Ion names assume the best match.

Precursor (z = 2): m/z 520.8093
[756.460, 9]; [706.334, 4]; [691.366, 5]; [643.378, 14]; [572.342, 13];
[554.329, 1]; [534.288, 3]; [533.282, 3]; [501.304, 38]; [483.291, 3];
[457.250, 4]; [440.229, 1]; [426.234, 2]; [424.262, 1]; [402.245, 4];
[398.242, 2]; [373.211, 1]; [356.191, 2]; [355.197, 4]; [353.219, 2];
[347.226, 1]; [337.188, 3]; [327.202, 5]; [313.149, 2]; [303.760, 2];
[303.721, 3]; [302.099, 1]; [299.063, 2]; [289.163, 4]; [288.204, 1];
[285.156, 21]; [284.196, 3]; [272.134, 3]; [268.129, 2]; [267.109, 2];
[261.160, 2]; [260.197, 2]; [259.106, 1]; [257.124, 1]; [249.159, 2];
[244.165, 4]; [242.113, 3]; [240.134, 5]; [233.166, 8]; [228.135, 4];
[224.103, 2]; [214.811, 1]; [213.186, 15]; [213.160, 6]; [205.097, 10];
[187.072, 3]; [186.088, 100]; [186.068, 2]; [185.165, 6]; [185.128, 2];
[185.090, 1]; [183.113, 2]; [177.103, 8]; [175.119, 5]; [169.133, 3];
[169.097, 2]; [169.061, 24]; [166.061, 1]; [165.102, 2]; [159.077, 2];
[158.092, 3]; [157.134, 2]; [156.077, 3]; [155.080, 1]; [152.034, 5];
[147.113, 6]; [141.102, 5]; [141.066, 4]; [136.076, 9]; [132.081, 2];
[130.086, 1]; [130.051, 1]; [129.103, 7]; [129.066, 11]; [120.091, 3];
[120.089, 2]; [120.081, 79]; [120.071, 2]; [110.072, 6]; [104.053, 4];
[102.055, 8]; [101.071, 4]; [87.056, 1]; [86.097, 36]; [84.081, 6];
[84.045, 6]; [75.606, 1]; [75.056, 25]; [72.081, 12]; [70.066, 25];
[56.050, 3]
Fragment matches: 70.066 P immonium | 72.081 V immonium | 84.045 Q-NH3 immonium | 84.081 K-NH3 immonium | 86.097 L/I immonium | 101.071 Q immonium | 129.103 y1-H2O | 130.086 y1-NH3 | 141.102 internal AP-CO | 147.113 y1 | 155.080 internal PG | 157.134 internal LA-CO | 158.092 a2 | 169.061 b2-NH3 | 169.097 internal AP | 185.128 internal LA | 185.165 internal VL-CO | 186.088 b2 | 213.160 internal VL | 224.103 internal PGS-H2O | 228.135 internal QV | 240.134 internal AAP | 242.113 internal PGS | 260.197 y2 | 268.129 b3-NH3 | 284.196 internal VLA | 285.156 b3 | 313.149 internal APGS | 347.226 y3 | 353.219 internal LAAP | 355.197 internal PGSI | 398.242 b4 | 483.291 y5-H2O | 501.304 y5 | 554.329 y6-H2O | 572.342 y6 | 643.378 y7 | 756.460 y8
ID: GQVLAAPGSIK
Match confidence: confident
Molecular formula: C46H81N13O14
Theoretical neutral mass: 1039.6026 Da
Precursor error: +1.4 ppm
Share of listed intensity explained: 56%
Bonds covered: 8 of 10
Protein: Elongation factor Tu (tuf, A0A3F3H228)
Protein positions: 291-301
Precursor neutral mass: 1039.604 Da

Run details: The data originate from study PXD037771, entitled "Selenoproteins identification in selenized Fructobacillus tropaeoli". The specimen is from Fructobacillus tropaeoli. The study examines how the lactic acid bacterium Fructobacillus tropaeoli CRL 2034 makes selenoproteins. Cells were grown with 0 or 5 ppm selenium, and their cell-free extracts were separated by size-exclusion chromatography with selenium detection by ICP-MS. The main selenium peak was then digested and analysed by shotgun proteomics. Sample details: strain: CRL 2034; material: cell-free extract; medium: MRSf; time: 24 h growth; extract: size-exclusion chromatography selenium peak fraction, trypsin digest. Digestion of the proteins employed trypsin. MS2 spectra: HCD, acquired on Q Exactive HF.